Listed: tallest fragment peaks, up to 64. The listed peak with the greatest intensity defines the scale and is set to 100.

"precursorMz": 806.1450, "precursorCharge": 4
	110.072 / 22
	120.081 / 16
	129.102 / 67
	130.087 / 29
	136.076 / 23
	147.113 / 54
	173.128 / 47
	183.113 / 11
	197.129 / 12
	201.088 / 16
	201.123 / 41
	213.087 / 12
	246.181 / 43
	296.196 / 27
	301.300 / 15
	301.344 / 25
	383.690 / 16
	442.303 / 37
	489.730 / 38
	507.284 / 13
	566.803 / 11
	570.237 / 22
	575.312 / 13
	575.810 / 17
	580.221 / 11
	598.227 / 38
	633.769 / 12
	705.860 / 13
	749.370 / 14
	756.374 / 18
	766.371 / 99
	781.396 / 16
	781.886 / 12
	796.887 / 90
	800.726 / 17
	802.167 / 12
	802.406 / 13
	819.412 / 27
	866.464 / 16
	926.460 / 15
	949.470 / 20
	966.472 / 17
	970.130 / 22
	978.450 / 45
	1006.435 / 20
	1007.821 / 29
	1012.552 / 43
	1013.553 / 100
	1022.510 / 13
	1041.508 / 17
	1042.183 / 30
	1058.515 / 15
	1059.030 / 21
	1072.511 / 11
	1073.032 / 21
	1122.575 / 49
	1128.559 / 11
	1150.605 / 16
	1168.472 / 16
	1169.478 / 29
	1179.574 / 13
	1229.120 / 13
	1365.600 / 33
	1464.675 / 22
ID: VTLMLMDQGSSRRHLGDAFKPDPNSSSFK
Certainty: 0.90
Modified residues: none; Mass error: -7.7 ppm; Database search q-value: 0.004; Source protein: TNF receptor-associated factor 3 (Traf3, Q60803); Location: 493-521; Taxon: Mus musculus; Measured neutral mass: 3220.551 Da
Identified fragments:
	110.072 / 22 imm(H)
	120.081 / 16 imm(F)
	129.102 / 67 y1-H2O
	130.087 / 29 y1-NH3
	136.076 / 23 unknown
	147.113 / 54 y1
	173.128 / 47 a2
	183.113 / 11 b2-H2O
	197.129 / 12 unknown
	201.088 / 16 unknown
	201.123 / 41 b2
	213.087 / 12 PD internal
	246.181 / 43 unknown
	296.196 / 27 b3-H2O
	301.300 / 15 unknown
	301.344 / 25 unknown
	383.690 / 16 y7++
	442.303 / 37 unknown
	489.730 / 38 y9++
	507.284 / 13 unknown
	566.803 / 11 unknown
	570.237 / 22 unknown
	575.312 / 13 unknown
	575.810 / 17 unknown
	580.221 / 11 unknown
	598.227 / 38 unknown
	633.769 / 12 unknown
	705.860 / 13 unknown
	749.370 / 14 unknown
	756.374 / 18 unknown
	766.371 / 99 y7
	781.396 / 16 unknown
	781.886 / 12 unknown
	796.887 / 90 y15-NH3++
	800.726 / 17 unknown
	802.167 / 12 unknown
	802.406 / 13 unknown
	819.412 / 27 b22+++
	866.464 / 16 unknown
	926.460 / 15 y25+++
	949.470 / 20 b17++
	966.472 / 17 unknown
	970.130 / 22 y26+++
	978.450 / 45 y9
	1006.435 / 20 unknown
	1007.821 / 29 y27+++
	1012.552 / 43 unknown
	1013.553 / 100 unknown
	1022.510 / 13 unknown
	1041.508 / 17 y28+++
	1042.183 / 30 unknown
	1058.515 / 15 b19++
	1059.030 / 21 unknown
	1072.511 / 11 unknown
	1073.032 / 21 unknown
	1122.575 / 49 b20++
	1128.559 / 11 unknown
	1150.605 / 16 unknown
	1168.472 / 16 unknown
	1169.478 / 29 unknown
	1179.574 / 13 unknown
	1229.120 / 13 unknown
	1365.600 / 33 unknown
	1464.675 / 22 unknown

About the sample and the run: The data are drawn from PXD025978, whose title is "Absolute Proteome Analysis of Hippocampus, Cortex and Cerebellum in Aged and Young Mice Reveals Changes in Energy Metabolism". Organism: Mus musculus. Recorded for this sample: strain: C57BL/10J; extract: SDS lysate, MED FASP LysC and trypsin digest. The proteins had been digested by trypsin. Spectra were recorded on Q Exactive HF using HCD fragmentation.